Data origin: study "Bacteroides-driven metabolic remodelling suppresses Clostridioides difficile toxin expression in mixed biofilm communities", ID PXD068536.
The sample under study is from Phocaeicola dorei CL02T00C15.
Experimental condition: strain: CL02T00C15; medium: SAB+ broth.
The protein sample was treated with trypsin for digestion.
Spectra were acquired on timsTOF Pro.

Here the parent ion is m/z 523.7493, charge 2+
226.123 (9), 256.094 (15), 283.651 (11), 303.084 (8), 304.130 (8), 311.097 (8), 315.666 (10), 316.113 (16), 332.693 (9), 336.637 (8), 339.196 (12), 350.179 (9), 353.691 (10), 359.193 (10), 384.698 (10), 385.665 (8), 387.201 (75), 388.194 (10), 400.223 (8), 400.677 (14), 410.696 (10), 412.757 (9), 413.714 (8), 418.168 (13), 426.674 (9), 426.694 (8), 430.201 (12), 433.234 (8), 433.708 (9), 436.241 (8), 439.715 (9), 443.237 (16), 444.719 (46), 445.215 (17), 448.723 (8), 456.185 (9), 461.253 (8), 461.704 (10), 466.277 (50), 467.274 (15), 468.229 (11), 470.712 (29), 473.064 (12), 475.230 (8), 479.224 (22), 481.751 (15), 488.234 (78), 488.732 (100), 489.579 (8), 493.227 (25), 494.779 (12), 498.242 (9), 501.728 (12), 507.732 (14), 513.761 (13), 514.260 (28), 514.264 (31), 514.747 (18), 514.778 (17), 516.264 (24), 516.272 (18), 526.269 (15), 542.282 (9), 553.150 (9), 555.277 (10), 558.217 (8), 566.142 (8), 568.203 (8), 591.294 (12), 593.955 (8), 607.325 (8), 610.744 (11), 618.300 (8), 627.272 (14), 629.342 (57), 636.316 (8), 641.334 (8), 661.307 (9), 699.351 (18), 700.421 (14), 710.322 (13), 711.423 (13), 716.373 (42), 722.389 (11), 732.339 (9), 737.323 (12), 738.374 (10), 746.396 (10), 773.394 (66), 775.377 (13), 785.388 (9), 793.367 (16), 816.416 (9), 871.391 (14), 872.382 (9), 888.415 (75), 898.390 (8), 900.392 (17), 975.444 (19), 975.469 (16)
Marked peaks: 466.28: y3, 629.34: y4, 716.37: y5, 773.39: y6, 387.20: y6^2, 888.42: y7, 444.72: y7^2, 975.44: y8, 488.23: y8^2, 872.38: b8, 699.35: y5-17, 350.18: y5-17^2, 871.39: y7-17, 479.22: y8-18^2, 256.09: b3-18, 514.75: p-18^2
Match: ASDGSYYKR
Reliability: 99%
Modified residues: none
Molecular formula: C45H67N13O16
Precursor mass error: +1.1 ppm
Share of listed intensity explained: 36%
Cleavages seen: 7 of 8
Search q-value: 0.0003
Precursor neutral mass: 1045.484 Da